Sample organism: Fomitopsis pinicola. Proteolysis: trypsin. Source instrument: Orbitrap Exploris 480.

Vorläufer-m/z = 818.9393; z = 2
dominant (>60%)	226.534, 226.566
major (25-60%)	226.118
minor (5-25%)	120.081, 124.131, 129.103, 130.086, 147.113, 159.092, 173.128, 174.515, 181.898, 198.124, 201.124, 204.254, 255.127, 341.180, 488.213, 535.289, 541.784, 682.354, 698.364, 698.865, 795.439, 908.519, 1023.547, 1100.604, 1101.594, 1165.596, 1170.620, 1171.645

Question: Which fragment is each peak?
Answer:
  226.12 int(GPA)
  1170.62 y10
  120.08 F immonium
  698.87 y12(2+) M+1
  1023.55 y9
  698.36 y12(2+)
  129.10 y1-18
  147.11 y1
  795.44 y7
  488.21 int(PQFD)
  130.09 y1-17
  908.52 y8
  682.35 y6
  535.29 y5

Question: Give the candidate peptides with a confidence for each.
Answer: AGLPQFDILFGPAYK, high, 99%

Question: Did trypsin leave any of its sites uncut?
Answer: Count: 0.

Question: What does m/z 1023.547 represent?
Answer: m/z: 1023.547 | Ion: y9 | Description: the last 9 residues (DILFGPAYK), charge 1+